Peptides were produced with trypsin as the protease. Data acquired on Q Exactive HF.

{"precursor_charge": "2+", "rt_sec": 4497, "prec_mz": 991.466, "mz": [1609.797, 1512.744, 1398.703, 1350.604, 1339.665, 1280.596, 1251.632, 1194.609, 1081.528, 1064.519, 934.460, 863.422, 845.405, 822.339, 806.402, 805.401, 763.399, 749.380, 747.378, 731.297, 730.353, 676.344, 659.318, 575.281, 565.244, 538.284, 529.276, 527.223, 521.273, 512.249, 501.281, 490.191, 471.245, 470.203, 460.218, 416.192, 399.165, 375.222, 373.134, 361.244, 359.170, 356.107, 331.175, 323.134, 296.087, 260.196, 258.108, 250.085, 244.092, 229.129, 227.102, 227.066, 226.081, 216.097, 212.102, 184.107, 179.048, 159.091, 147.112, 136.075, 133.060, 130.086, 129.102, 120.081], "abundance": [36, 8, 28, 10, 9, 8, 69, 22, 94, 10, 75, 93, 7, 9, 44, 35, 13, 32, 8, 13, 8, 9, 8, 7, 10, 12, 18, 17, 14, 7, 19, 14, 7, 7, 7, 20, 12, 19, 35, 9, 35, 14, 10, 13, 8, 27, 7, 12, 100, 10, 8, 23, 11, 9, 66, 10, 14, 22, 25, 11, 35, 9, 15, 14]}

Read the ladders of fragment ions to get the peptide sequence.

Neutral mass 1980.917 Da (precursor m/z 991.466, 2+).

From a start of water plus a proton (19.018), the y ions read from the C-terminal end:
y1 147.112: +128.094 = K
y2 260.196: +113.084 = L/I
y3 375.222: +115.026 = tentatively D
y4 538.284: +163.062 = Y
y6 749.380: +211.096 = perhaps N + P (order unknown)
y7 806.402: +57.022 = G
y8 863.422: +57.020 = G
y9 934.460: +71.038 = A
y10 1081.528: +147.068 = F
y11 1194.609: +113.081 = L/I
y12 1251.632: +57.023 = G
y13 1398.703: +147.071 = F
y14 1512.744: +114.041 = N
y15 1609.797: +97.053 = P
Gap from the last y ion to MH+: 372.13 = an unresolved gap

Reading from the N-terminal end, the b series starts at a proton (1.007):
b2 244.092: +243.085 = perhaps D + Q, or E + N, or G + W (order unknown)
b3 373.134: +129.042 = E
b ion 731.297: +358.163 = an unresolved gap

So far the sequence reads (243.085 Da)EPNFGLFAGG(211.096 Da)Y(115.026 Da)LK, with masses in place of the unread parts. Mass does not tell L from I, so L stands for either.

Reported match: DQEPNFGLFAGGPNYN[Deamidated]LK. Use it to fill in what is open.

DQ weighs 243.086, for the gap of 243.085.
PN weighs 211.096, for the gap of 211.096.
N[Deamidated] weighs 115.027, for the gap of 115.026.
The whole peptide comes to 1980.922 Da, against 1980.917 measured.

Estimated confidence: 0.99
Annotation: b2 244.092; y10 1081.528; y8 863.422; y9 934.460; y12 1251.632; internal-PN 212.102; y7 806.402; y15 1609.797; internal-PNF 359.170; b3 373.134; y15++ 805.401; y6 749.380; y13 1398.703; y2 260.196; y1 147.112; b2-NH3 227.066; y11 1194.609; internal-PNFG 416.192; y3 375.222; internal-PNFGL 529.276; y1-H2O 129.102; Imm-F 120.081; b3-NH3 356.107; internal-PNYN[Deamidated] 490.191; b6 731.297; y4 538.284; b2-H2O 226.081; Imm-Y 136.075; internal-PN-CO 184.107; y1-NH3 130.086; a2 216.097; internal-PNFGLF 676.344; y14 1512.744; internal-EP 227.102; internal-QE 258.108